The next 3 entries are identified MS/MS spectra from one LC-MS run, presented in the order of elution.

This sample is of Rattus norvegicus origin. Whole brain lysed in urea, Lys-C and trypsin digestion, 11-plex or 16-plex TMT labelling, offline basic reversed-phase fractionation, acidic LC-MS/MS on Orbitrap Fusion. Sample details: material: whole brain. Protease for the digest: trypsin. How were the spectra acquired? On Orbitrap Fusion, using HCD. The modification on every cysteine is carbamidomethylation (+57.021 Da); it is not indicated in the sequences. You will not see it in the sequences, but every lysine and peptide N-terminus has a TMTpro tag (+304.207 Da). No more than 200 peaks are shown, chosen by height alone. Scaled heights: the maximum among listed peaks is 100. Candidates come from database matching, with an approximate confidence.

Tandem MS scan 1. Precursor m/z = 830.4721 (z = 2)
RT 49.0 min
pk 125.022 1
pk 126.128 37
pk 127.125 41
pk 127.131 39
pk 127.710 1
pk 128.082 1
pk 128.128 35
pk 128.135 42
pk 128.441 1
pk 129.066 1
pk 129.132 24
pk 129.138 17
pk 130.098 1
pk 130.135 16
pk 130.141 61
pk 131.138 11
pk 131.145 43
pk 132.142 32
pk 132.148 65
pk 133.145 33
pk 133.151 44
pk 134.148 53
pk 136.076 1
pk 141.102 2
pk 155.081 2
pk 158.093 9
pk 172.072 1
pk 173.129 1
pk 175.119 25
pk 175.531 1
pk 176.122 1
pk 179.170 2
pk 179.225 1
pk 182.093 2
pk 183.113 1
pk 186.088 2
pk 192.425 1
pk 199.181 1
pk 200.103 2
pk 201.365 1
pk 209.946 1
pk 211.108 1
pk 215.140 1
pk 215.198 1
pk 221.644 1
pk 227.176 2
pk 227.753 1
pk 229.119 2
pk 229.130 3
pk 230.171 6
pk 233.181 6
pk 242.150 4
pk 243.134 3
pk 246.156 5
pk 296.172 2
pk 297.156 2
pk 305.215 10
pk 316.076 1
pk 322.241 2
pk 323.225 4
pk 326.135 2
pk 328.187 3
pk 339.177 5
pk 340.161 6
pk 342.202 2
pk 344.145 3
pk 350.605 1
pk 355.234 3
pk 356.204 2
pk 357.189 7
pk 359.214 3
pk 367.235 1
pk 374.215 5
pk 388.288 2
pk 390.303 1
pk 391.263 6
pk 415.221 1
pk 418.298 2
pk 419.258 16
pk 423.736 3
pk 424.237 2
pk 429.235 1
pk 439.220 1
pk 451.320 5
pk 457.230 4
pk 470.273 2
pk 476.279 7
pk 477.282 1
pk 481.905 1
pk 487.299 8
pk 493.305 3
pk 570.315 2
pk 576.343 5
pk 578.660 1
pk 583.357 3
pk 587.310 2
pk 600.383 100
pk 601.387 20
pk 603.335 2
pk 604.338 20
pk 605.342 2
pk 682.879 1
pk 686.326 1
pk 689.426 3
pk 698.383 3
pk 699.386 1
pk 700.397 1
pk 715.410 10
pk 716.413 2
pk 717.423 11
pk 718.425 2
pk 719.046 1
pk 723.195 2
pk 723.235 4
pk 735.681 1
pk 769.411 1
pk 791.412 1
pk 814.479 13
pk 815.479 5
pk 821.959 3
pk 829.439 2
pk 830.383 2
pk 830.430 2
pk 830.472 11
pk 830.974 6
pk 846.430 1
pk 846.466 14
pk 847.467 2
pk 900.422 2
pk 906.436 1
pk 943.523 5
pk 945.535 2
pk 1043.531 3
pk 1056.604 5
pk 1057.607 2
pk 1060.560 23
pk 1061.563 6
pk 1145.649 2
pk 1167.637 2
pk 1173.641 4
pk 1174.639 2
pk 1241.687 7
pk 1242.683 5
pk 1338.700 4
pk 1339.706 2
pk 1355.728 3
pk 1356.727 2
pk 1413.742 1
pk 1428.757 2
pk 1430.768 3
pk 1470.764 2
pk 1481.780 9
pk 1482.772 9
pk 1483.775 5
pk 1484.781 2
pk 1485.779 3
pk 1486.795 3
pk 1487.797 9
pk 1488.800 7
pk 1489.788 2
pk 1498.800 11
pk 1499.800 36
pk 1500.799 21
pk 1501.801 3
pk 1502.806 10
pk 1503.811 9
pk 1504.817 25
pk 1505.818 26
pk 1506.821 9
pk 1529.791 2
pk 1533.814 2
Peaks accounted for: 175.119 (y1), 246.156 (y2), 374.215 (y3), 487.299 (y4), 600.383 (y5), 715.410 (y6), 814.479 (y7), 943.523 (y8), 1056.604 (y9), 1241.687 (y11), 419.258 (b1), 476.279 (b2), 604.338 (b3), 717.423 (b4), 846.466 (b5), 945.535 (b6), 1060.560 (b7), 1173.641 (b8), 158.093 (y1-17), 229.130 (y2-17), 356.204 (y3-18), 357.189 (y3-17), 470.273 (y4-17), 583.357 (y5-17), 698.383 (y6-17), 1167.637 (y10-17), 587.310 (b3-17), 700.397 (b4-17), 1043.531 (b7-17), 391.263 (a1), 576.343 (a3), 689.426 (a4), 1145.649 (a8), 821.959 (precursor-17^2), 830.472 (precursor^2), 186.088 (GQ internal), 199.181 (II-28 internal), 200.103 (QA internal), 211.108 (EV-18 internal), 215.140 (LE-28 internal), 227.176 (II internal), 229.119 (EV internal), 242.150 (QL internal), 243.134 (LE internal), 326.135 (EVD-18 internal), 328.187 (VDI internal), 342.202 (LEV internal), 344.145 (EVD internal), 355.234 (IIQ internal), 457.230 (LEVD internal), 305.215 (whole tag), 126.128 (reporter ion), 127.125 (reporter ion), 127.131 (reporter ion), 128.128 (reporter ion), 128.135 (reporter ion), 129.132 (reporter ion), 129.138 (reporter ion), 130.135 (reporter ion), 130.141 (reporter ion), 131.138 (reporter ion), 131.145 (reporter ion), 132.142 (reporter ion), 132.148 (reporter ion), 133.145 (reporter ion), 133.151 (reporter ion), 134.148 (reporter ion), 176.122 (y1 iso1), 477.282 (b2 iso1), 601.387 (y5 iso1), 605.342 (b3 iso1), 699.386 (y6-17 iso1), 716.413 (y6 iso1), 718.425 (b4 iso1), 815.479 (y7 iso1), 830.974 (precursor^2 iso1), 847.467 (b5 iso1), 1057.607 (y9 iso1), 1061.563 (b7 iso1), 1174.639 (b8 iso1), 1242.683 (y11 iso1)
Candidate: NGQLEVDIIQAR
Assignment confidence: 99%

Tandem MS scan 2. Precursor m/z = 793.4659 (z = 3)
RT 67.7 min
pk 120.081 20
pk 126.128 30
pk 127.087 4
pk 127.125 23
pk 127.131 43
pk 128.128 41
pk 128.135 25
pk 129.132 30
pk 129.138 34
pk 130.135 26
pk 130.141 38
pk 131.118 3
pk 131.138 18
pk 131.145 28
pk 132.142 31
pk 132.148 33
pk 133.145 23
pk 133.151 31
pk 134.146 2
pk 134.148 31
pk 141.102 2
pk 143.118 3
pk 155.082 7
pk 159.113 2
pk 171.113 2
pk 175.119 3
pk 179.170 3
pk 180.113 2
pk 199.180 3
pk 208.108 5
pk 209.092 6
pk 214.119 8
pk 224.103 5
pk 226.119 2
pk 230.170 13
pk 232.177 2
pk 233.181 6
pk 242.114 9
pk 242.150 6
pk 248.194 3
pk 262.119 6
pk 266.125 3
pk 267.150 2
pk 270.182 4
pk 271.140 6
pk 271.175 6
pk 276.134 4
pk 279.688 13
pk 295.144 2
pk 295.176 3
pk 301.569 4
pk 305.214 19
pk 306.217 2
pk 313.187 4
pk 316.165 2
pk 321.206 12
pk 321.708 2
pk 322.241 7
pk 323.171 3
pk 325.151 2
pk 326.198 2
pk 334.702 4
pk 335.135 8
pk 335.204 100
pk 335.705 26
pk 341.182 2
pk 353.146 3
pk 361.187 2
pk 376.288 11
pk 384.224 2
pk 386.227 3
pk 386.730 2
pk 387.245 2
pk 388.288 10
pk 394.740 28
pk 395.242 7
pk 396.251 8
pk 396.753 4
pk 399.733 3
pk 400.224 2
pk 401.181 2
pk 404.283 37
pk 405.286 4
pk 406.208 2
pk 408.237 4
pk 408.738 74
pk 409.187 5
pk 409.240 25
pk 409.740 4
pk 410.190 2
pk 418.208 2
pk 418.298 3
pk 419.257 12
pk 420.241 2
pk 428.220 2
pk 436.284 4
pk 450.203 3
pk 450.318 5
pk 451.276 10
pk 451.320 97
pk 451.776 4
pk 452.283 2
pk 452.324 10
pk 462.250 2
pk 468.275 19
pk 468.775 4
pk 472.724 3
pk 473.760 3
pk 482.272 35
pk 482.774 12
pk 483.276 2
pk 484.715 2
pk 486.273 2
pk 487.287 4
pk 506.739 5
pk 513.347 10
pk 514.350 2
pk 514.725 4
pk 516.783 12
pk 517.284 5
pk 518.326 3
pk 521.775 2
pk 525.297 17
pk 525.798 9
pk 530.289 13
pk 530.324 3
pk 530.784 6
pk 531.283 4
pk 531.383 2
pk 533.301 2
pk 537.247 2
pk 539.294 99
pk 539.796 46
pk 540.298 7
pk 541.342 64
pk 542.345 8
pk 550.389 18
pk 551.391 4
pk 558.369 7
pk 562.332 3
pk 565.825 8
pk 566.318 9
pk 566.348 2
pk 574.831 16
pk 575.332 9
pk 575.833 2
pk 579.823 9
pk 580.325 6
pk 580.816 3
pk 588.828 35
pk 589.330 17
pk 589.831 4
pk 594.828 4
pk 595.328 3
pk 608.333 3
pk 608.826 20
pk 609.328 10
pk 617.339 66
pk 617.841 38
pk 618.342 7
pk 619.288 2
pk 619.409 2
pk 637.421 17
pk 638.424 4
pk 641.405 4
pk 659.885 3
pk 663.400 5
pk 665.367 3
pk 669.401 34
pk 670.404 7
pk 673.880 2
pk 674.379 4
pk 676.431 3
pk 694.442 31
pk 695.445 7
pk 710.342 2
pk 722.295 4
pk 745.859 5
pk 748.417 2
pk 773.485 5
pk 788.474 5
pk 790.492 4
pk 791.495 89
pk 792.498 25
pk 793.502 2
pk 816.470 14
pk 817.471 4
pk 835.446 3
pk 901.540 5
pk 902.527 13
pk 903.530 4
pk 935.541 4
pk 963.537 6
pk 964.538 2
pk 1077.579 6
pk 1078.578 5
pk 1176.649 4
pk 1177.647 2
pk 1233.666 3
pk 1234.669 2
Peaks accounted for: 451.320 (y1), 550.389 (y2), 637.421 (y3), 694.442 (y4), 791.495 (y5), 396.251 (y5^2), 404.283 (b1), 541.342 (b2), 271.175 (b2^2), 669.401 (b3), 335.204 (b3^2), 816.470 (b4), 408.738 (b4^2), 963.537 (b5), 482.272 (b5^2), 1077.579 (b6), 539.294 (b6^2), 1176.649 (b7), 588.828 (b7^2), 1233.666 (b8), 617.339 (b8^2), 673.880 (b9^2), 619.409 (y3-18), 676.431 (y4-18), 773.485 (y5-18), 387.245 (y5-18^2), 901.540 (y6-18), 902.527 (y6-17), 451.276 (y6-18^2), 326.198 (b3-18^2), 399.733 (b4-18^2), 400.224 (b4-17^2), 473.760 (b5-17^2), 530.289 (b6-18^2), 530.784 (b6-17^2), 579.823 (b7-18^2), 608.333 (b8-18^2), 608.826 (b8-17^2), 665.367 (b9-17^2), 376.288 (a1), 513.347 (a2), 641.405 (a3), 788.474 (a4), 935.541 (a5), 127.087 (PG-28 internal), 143.118 (GL-28 internal), 155.082 (PG internal), 171.113 (GL internal), 214.119 (NV internal), 224.103 (PGS-18 internal), 226.119 (QP internal), 242.114 (PGS internal), 242.150 (IQ internal), 262.119 (FN internal), 266.125 (HQ internal), 267.150 (FF-28 internal), 270.182 (VGL internal), 271.140 (NVG internal), 276.134 (QF internal), 295.144 (FF internal), 341.182 (PGSV internal), 361.187 (FNV internal), 384.224 (NVGL internal), 409.187 (FFN internal), 418.208 (FNVG internal), 452.283 (LIQP internal), 537.247 (QFFN internal), 120.081 (F immonium), 305.214 (whole tag), 126.128 (reporter ion), 127.125 (reporter ion), 127.131 (reporter ion), 128.128 (reporter ion), 128.135 (reporter ion), 129.132 (reporter ion), 129.138 (reporter ion), 130.135 (reporter ion), 130.141 (reporter ion), 131.138 (reporter ion), 131.145 (reporter ion), 132.142 (reporter ion), 132.148 (reporter ion), 133.145 (reporter ion), 133.151 (reporter ion), 134.146 (reporter ion), 134.148 (reporter ion), 306.217 (whole tag iso1), 335.705 (b3^2 iso1), 396.753 (y5^2 iso1), 405.286 (b1 iso1), 409.240 (b4^2 iso1), 409.740 (b4^2 iso2), 410.190 (FFN internal iso1), 451.776 (y6-18^2 iso1), 452.324 (y1 iso1), 482.774 (b5^2 iso1), 483.276 (b5^2 iso2), 514.350 (a2 iso1), 531.283 (b6-17^2 iso1), 539.796 (b6^2 iso1), 540.298 (b6^2 iso2), 542.345 (b2 iso1), 551.391 (y2 iso1), 580.325 (b7-18^2 iso1), 589.330 (b7^2 iso1), 589.831 (b7^2 iso2), 609.328 (b8-17^2 iso1), 617.841 (b8^2 iso1), 618.342 (b8^2 iso2), 638.424 (y3 iso1), 670.404 (b3 iso1), 674.379 (b9^2 iso1), 695.445 (y4 iso1), 792.498 (y5 iso1), 793.502 (y5 iso2), 817.471 (b4 iso1), 903.530 (y6-17 iso1), 964.538 (b5 iso1), 1078.578 (b6 iso1), 1177.647 (b7 iso1), 1234.669 (b8 iso1)
Candidate: VHQFFNVGLIQPGSVK
Assignment confidence: 99%

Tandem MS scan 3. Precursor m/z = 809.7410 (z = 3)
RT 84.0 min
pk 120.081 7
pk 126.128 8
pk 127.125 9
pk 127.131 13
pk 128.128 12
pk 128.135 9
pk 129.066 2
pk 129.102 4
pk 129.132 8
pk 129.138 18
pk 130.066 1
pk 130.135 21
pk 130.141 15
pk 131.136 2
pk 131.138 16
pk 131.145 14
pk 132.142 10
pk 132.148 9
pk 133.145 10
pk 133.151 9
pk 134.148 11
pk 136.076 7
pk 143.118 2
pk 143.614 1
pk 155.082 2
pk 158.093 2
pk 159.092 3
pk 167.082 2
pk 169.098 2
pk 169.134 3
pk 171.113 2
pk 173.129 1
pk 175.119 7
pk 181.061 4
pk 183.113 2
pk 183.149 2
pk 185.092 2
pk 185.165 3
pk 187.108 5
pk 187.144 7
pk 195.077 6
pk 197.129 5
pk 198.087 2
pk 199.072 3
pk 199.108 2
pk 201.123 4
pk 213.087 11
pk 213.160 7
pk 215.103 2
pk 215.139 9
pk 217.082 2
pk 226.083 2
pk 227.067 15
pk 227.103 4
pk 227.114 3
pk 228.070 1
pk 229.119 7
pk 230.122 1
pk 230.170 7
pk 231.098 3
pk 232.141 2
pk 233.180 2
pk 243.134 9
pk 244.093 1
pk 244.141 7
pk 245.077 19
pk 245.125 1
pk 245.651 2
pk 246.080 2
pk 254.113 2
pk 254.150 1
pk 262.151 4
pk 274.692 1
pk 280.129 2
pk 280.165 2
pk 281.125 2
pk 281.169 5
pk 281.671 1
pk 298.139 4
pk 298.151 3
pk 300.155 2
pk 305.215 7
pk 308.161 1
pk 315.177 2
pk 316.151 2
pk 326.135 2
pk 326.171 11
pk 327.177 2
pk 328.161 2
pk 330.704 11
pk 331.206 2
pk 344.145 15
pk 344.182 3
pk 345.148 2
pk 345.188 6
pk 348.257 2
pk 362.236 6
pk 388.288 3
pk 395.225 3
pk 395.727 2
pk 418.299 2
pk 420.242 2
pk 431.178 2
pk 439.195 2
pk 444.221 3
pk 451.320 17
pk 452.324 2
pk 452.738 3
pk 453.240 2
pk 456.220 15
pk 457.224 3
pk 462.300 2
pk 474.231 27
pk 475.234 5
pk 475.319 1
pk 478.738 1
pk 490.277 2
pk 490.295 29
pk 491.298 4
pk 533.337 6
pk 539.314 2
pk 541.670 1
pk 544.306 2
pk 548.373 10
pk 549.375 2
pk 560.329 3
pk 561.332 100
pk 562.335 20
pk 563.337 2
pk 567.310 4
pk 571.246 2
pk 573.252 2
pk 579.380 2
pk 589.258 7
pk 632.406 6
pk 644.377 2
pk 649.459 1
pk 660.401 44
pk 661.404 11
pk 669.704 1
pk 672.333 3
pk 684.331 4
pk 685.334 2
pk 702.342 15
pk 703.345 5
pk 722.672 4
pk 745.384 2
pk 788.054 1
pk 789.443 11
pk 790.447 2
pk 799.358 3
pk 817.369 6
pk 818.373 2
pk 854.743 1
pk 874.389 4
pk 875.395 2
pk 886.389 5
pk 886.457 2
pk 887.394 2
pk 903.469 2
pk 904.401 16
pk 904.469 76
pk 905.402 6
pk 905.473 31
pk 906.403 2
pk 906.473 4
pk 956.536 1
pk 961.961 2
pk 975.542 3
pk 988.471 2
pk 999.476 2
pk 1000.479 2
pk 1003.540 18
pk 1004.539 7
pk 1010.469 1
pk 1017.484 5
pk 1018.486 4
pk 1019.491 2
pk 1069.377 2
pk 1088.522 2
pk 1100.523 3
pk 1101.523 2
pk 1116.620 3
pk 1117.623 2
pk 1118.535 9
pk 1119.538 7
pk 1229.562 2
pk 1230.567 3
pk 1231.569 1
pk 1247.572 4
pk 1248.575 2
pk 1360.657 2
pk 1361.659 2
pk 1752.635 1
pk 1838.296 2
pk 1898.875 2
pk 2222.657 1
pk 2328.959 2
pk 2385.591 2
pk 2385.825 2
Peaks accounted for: 175.119 (y1), 262.151 (y2), 362.236 (b1), 490.295 (b2), 561.332 (b3), 660.401 (b4), 789.443 (b5), 904.469 (b6), 1003.540 (b7), 1116.620 (b8), 158.093 (y1-17), 244.141 (y2-18), 245.125 (y2-17), 345.188 (y3-64), 474.231 (y4-64), 589.258 (y5-64), 702.342 (y6-64), 817.369 (y7-64), 904.401 (y8-64), 1017.484 (y9-64), 1118.535 (y10-64), 1247.572 (y11-64), 1360.657 (y12-64), 544.306 (b3-17), 886.457 (b6-18), 462.300 (a2), 533.337 (a3), 632.406 (a4), 975.542 (a7), 143.118 (AV-28 internal), 171.113 (AV internal), 173.129 (LS-28 internal), 183.113 (LS-18 internal), 185.165 (VL-28 internal), 187.108 (DV-28 internal), 187.144 (TL-28 internal), 197.129 (TL-18 internal), 201.123 (LS internal), 213.087 (ET-18 internal), 213.160 (VL internal), 215.103 (DV internal), 215.139 (TL internal), 217.082 (ED-28 internal), 227.067 (ED-18 internal), 229.119 (VE internal), 231.098 (ET internal), 243.134 (LE internal), 245.077 (ED internal), 298.139 (LSD-18 internal), 300.155 (AVE internal), 316.151 (LSD internal), 326.135 (VED-18 internal), 326.171 (LET-18 internal), 344.145 (VED internal), 344.182 (LET internal), 431.178 (SDID internal), 305.215 (whole tag), 126.128 (reporter ion), 127.125 (reporter ion), 127.131 (reporter ion), 128.128 (reporter ion), 128.135 (reporter ion), 129.132 (reporter ion), 129.138 (reporter ion), 130.135 (reporter ion), 130.141 (reporter ion), 131.136 (reporter ion), 131.138 (reporter ion), 131.145 (reporter ion), 132.142 (reporter ion), 132.148 (reporter ion), 133.145 (reporter ion), 133.151 (reporter ion), 134.148 (reporter ion), 228.070 (ED-18 internal iso1), 230.122 (VE internal iso1), 246.080 (ED internal iso1), 327.177 (LET-18 internal iso1), 345.148 (VED internal iso1), 475.234 (y4-64 iso1), 491.298 (b2 iso1), 562.335 (b3 iso1), 563.337 (b3 iso2), 661.404 (b4 iso1), 703.345 (y6-64 iso1), 790.447 (b5 iso1), 818.373 (y7-64 iso1), 905.402 (y8-64 iso1), 905.473 (b6 iso1), 906.403 (y8-64 iso2), 906.473 (b6 iso2), 1004.539 (b7 iso1), 1018.486 (y9-64 iso1), 1019.491 (y9-64 iso2), 1117.623 (b8 iso1), 1119.538 (y10-64 iso1), 1248.575 (y11-64 iso1), 1361.659 (y12-64 iso1)
Candidate: GQAVEDVLETLSDIDEM(+15.99)SR
Assignment confidence: 90%